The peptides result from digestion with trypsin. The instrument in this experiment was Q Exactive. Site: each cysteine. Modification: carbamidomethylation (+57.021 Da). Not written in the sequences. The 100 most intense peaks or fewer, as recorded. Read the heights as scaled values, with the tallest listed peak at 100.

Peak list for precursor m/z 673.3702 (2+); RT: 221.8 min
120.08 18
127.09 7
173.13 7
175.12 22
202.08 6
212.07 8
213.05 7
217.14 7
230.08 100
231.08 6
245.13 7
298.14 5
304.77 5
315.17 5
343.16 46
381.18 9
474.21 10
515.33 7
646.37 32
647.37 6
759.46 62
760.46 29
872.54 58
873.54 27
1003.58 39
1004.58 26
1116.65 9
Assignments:
| m/z | ion |
|---|---|
| 175.12 | y1 |
| 515.33 | y4 |
| 646.37 | y5 |
| 759.46 | y6 |
| 872.54 | y7 |
| 1003.58 | y8 |
| 1116.65 | y9 |
| 230.08 | b2 |
| 343.16 | b3 |
| 474.21 | b4 |
| 212.07 | b2-H2O |
| 213.05 | b2-NH3 |
| 202.08 | a2 |
| 315.17 | a3 |
| 217.14 | int LM-CO |
| 245.13 | int LM |
| 231.08 | b2 isotope |
| 647.37 | y5 isotope |
| 760.46 | y6 isotope |
| 873.54 | y7 isotope |
| 1004.58 | y8 isotope |
Peptide: DNLMILMNLLR - confident, 99%
Molecular formula: C58H104N16O16S2
Monoisotopic mass: 1344.7258 Da
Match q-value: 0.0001
Precursor neutral mass: 1344.726 Da
Residues the ladder does not order: D1-N2, N8-L10